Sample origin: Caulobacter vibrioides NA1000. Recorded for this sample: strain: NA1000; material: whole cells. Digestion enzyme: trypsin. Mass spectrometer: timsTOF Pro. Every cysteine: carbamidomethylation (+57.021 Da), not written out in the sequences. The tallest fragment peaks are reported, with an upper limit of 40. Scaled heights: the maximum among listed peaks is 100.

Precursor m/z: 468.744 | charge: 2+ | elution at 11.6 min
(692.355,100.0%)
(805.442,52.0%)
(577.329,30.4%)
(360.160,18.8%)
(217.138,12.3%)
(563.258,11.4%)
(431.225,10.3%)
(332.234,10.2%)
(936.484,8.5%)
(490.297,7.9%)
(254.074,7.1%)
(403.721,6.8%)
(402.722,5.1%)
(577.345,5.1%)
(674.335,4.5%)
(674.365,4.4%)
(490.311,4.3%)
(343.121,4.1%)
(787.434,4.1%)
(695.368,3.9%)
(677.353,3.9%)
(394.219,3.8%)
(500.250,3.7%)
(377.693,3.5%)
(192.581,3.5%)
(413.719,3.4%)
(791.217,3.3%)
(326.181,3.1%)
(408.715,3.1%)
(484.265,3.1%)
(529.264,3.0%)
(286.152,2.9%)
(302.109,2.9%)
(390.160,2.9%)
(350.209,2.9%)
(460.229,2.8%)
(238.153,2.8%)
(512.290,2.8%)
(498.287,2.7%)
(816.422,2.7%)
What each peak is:
ion	m/z
y3 +GKK	332.234
y5 +SA	490.297
y6 +S	577.329
y7 +D	692.355
y8 +L	805.442
b3 +MLD	360.160
y7-H2O	674.335
y8-H2O	787.434
y8-H2O^2	394.219
a2	217.138
parent-NH3^2	460.229
parent	936.484
Interpretation: MLDSSAGKK
Match probability: 0.99
Alternative assignments: none close
Modifications: none | Elemental formula: C38H69N11O14S | Monoisotopic mass: 935.4746 Da | Share of listed intensity explained: 68% | Bond coverage: 5 of 8 | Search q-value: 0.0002 | Source protein: PaaI-family thioesterase (CCNA_03760, A0A0H3CE86) | Location: 138-146 | Measured neutral mass: 935.473 Da | Peptide ends: one end was not made by the enzyme